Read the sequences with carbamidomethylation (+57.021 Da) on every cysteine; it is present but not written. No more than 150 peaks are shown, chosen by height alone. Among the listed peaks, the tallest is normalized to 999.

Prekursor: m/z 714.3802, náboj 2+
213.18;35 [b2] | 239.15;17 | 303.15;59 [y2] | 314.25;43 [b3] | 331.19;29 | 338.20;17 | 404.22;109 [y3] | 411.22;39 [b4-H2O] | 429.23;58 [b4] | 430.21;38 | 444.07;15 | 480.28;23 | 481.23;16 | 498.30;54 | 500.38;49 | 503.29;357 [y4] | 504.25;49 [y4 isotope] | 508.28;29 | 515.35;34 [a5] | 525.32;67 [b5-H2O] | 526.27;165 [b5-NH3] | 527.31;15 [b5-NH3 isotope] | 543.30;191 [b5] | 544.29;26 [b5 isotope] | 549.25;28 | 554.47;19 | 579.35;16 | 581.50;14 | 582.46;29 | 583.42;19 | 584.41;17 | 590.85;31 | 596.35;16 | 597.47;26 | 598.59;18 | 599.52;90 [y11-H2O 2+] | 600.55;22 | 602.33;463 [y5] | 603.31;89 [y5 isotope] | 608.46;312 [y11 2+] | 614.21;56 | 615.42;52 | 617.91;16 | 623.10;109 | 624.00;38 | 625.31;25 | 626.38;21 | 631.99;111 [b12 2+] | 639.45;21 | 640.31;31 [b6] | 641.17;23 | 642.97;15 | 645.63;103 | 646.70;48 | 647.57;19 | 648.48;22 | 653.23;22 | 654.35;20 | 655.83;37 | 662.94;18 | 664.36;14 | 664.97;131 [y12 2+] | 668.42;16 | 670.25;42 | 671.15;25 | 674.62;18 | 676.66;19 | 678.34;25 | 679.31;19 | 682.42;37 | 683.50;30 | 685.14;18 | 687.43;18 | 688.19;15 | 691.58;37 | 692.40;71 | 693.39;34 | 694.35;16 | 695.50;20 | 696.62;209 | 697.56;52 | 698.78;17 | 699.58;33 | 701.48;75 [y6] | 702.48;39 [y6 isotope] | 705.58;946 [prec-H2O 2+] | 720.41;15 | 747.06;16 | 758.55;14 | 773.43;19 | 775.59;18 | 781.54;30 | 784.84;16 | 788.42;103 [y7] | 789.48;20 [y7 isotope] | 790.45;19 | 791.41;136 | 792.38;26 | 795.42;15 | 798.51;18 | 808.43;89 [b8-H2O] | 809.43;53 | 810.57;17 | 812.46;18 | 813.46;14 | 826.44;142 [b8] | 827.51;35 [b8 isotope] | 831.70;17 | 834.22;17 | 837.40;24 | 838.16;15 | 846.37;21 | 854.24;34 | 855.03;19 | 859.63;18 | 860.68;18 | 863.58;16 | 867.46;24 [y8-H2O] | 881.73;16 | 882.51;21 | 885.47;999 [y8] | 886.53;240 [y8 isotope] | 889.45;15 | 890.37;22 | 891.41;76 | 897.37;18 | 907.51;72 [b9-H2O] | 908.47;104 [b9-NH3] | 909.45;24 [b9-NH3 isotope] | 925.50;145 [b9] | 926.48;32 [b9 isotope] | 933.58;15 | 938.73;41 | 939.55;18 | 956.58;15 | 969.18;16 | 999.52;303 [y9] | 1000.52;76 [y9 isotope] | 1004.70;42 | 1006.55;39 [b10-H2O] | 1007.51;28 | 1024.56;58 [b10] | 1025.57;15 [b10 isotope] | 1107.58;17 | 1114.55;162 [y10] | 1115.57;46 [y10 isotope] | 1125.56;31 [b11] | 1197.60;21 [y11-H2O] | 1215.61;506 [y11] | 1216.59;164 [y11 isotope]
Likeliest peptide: VLTDNPSVVVTHF (99%)
Modifications: none
Elemental formula: C65H102N16O20
Theoretical neutral mass: 1426.7456 Da
Error: +0.2 ppm
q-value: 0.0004
Protein match: FRAS1-related extracellular matrix protein 2 (FREM2, Q5SZK8)
Protein positions: 762-774
Protein's organism: Homo sapiens

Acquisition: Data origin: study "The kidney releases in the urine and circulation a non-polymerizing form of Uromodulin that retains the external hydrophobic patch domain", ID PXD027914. The sample was prepared from Homo sapiens. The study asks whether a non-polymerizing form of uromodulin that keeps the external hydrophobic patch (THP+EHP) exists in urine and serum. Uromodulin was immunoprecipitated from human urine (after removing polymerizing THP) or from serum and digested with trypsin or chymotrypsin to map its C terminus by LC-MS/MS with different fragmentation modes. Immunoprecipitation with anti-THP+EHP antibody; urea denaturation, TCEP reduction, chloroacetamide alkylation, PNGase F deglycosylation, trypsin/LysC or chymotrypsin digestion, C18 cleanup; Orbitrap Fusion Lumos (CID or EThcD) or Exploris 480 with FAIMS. Recorded for this sample: method: Orbitrap Fusion Lumos, chymotrypsin digest, CID. The peptides result from digestion with chymotrypsin. Fragmentation technique: CID. Expect fragment mass errors of up to 0.5 m/z.